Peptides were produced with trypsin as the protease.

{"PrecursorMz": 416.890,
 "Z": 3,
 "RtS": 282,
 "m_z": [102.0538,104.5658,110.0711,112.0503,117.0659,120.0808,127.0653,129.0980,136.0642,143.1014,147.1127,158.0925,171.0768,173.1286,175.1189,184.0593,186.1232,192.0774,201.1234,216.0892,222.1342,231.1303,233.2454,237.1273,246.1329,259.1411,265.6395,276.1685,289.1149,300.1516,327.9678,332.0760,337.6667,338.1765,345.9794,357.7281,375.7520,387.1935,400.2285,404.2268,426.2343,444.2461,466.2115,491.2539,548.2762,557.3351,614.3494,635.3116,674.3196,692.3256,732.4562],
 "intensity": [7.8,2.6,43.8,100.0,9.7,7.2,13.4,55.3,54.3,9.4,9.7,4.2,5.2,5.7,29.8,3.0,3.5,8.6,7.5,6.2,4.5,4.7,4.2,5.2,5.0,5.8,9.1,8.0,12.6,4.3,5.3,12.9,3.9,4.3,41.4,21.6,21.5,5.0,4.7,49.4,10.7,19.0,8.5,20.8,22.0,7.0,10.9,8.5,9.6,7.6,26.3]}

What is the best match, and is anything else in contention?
{"KVESLGSGSGATR": 0.99}

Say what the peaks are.
imm. E at 102.0538, y1-NH3 at 158.0925, y1 at 175.1189, y5-H2O^2 at 237.1273, y5^2 at 246.1329, y2-NH3 at 259.1411, y6-H2O^2 at 265.6395, y2 at 276.1685, GSGS internal at 289.1149, y8-H2O^2 at 337.6667, y4-NH3 at 387.1935, y4 at 404.2268, b4-H2O at 426.2343, b4 at 444.2461, y5 at 491.2539, y6 at 548.2762, b5 at 557.3351, b6 at 614.3494, y7 at 635.3116, y8-H2O at 674.3196, y8 at 692.3256

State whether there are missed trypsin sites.
Cleavage was missed after K1, for a total of 1.

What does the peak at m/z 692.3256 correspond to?
The ion at m/z 692.3256 is y8, corresponding to the last 8 residues (GSGSGATR), charge 1+.